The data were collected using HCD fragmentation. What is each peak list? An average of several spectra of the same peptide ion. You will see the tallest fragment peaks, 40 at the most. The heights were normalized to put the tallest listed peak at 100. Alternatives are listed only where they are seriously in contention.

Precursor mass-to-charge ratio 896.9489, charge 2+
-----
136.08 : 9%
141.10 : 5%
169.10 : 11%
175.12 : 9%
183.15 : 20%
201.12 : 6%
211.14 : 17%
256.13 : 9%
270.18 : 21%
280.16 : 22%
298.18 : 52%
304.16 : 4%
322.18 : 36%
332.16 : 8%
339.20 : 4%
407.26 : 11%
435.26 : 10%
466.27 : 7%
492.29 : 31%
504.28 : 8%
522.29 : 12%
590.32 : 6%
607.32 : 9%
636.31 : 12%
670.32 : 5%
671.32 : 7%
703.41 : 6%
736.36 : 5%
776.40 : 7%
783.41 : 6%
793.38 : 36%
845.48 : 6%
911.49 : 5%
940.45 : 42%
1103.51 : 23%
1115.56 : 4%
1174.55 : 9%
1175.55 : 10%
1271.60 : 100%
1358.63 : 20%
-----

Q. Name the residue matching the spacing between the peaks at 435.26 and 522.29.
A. The match is serine (S): gap 87.03, residue mass 87.03.

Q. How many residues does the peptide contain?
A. 16 amino acid residues.

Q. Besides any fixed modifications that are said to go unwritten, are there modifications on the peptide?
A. Yes, namely cyclisation to pyroglutamate on Q1.

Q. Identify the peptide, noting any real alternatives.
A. Q(pyro)LPLSPAYFGEDGIFR
Estimated confidence: 99%

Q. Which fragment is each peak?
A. y11 1271.60 | int. PLS 298.18 | y8 940.45 | y7 793.38 | b3 322.18 | y4 492.29 | y9 1103.51 | int. PLS-H2O 280.16 | int. LP-CO 183.15 | b13 1358.63 | int. LP 211.14 | b5 522.29 | y11++ 636.31 | int. PA 169.10 | a4 407.26 | b4 435.26 | y10 13C 1175.55 | y1 175.12 | y10 1174.55 | imm(Y) 136.08 | int. SPA 256.13 | y5 607.32 | int. PAY 332.16 | b5-H2O 504.28 | int. PLSPA 466.27 | int. LS 201.12 | int. PA-CO 141.10 | y6 736.36 | b3-H2O 304.16

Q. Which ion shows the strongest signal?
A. The signal at m/z 1271.60 is annotated y11: the last 11 residues (PAYFGEDGIFR), charge 1+.